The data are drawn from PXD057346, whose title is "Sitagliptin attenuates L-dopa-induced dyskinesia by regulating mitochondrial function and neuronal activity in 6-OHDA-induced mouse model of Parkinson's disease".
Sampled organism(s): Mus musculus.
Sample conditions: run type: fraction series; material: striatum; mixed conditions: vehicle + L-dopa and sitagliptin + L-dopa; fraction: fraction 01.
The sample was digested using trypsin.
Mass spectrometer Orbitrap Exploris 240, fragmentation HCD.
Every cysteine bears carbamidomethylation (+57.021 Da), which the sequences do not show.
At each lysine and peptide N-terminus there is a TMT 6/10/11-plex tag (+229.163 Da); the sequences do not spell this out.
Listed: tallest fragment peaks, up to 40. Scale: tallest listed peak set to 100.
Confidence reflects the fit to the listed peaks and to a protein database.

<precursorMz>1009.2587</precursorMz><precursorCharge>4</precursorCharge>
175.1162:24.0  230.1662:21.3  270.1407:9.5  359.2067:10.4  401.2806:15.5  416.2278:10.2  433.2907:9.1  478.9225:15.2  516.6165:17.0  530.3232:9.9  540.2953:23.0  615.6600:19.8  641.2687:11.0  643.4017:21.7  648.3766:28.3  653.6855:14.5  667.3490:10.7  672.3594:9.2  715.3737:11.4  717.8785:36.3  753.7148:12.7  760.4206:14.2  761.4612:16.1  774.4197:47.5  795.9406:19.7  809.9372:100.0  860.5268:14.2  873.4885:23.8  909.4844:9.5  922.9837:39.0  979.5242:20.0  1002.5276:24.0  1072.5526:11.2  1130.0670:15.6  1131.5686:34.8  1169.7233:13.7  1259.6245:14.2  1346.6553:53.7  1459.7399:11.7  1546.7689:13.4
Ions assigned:
ion	m/z
y_1	175.12
intact tag	230.17
b_1	359.21
y_3	401.28
b_2	416.23
b_10+++	478.92
b_11+++	516.62
y_4	530.32
b_12+++	540.30
b_14+++	615.66
internal PELGED	641.27
y_5	643.40
b_5	667.35
b_16+++	672.36
b_17+++	715.37
b_10++	717.88
b_18+++	753.71
b_11++	774.42
b_12++	809.94
y_7	873.49
b_14++	922.98
b_15++	979.52
y_8	1002.53
b_17++	1072.55
b_18++	1130.07
y_9	1131.57
y_10	1259.62
y_11	1346.66
y_12	1459.74
y_13	1546.77
Interpretation: EGPPGHSKGELAPELGEDTQSLSQEETELELLR 0.99
PTMs: only the fixed ones
Molecular formula: C167[13C]8H283N43[15N]2O63
Precursor error: -11.8 ppm
Share of listed intensity explained: 82%
Bonds covered: 22 of 32
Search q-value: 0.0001
From protein: DNA polymerase delta subunit 4 (Pold4, Q9CWP8)
Residues: 18-50